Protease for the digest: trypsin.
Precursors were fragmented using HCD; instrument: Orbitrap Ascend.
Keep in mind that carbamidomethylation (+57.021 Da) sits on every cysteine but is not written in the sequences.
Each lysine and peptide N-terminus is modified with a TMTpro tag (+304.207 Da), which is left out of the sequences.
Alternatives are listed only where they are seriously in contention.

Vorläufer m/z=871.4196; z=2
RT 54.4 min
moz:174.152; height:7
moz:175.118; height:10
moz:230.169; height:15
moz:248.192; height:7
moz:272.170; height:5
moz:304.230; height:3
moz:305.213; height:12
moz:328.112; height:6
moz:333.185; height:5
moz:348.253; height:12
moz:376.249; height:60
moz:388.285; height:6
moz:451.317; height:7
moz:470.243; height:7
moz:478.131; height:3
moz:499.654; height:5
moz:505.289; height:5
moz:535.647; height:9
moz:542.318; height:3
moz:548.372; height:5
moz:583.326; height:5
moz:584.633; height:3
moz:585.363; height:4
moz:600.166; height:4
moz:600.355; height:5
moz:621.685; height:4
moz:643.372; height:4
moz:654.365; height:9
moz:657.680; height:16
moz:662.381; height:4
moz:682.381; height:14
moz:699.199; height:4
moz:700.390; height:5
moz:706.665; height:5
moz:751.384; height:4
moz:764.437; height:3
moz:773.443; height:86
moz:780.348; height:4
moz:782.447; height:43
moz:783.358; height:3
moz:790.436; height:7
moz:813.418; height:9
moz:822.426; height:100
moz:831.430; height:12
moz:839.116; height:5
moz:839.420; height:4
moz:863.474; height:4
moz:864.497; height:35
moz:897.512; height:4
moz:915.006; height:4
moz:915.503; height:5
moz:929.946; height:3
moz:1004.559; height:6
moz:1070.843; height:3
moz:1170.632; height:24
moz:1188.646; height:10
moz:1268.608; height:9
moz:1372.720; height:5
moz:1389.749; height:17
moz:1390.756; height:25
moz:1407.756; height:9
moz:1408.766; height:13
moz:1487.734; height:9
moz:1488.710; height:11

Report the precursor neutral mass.
M = (m/z − 1.00728) × 2 = 1740.825 Da.

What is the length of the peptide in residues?
13 amino acid residues.

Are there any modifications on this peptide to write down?
Yes. Reportable: phosphorylation on S3 and phosphorylation on S5.

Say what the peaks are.
175.12 = y1 +R, 333.19 = y3 +AS, 470.24 = y4 +H, 583.33 = y5 +L, 654.37 = y6 +A, 864.50 = y8 +PL, 376.25 = b1 +A, 1004.56 = y10-H3PO4, 1268.61 = y12-H3PO4, 542.32 = b3-H3PO4, 780.35 = b5-H3PO4, 348.25 = a1, 822.43 = parent-H3PO4^2+, 305.21 = whole tag

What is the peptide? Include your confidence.
APS(+79.97)AS(+79.97)PLALHASR
Est. probability: 99%
Runners-up: none in contention

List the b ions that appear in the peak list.
b1.

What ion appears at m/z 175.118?
That's y1 at m/z 175.118, in other words the last residue (R), charge 1+.